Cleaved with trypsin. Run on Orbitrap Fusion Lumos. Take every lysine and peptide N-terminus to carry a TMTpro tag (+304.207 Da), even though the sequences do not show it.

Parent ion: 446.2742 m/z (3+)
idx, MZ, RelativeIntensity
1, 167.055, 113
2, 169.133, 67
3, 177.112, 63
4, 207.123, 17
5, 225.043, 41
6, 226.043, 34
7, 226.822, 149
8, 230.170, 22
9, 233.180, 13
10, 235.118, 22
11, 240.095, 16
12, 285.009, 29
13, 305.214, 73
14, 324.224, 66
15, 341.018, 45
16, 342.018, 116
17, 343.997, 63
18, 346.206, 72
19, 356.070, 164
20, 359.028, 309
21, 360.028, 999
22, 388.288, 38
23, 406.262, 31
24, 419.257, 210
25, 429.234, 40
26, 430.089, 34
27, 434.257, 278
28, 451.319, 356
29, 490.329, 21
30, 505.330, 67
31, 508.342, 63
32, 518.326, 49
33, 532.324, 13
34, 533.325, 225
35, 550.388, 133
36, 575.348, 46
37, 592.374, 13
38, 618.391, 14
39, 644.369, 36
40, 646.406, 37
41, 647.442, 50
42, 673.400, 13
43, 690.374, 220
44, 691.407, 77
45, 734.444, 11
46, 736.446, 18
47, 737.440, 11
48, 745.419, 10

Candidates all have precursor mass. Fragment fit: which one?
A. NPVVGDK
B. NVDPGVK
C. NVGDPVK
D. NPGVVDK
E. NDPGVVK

Choose C, NVGDPVK.

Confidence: very high, 99%
Fragment matches:
| m/z | ion |
|---|---|
| 305.214 | whole tag |
| 324.224 | y3(2+) |
| 419.257 | b1 |
| 451.319 | y1 |
| 490.329 | a2 |
| 518.326 | b2 |
| 550.388 | y2 |
| 575.348 | b3 |
| 647.442 | y3 |
| 690.374 | b4 |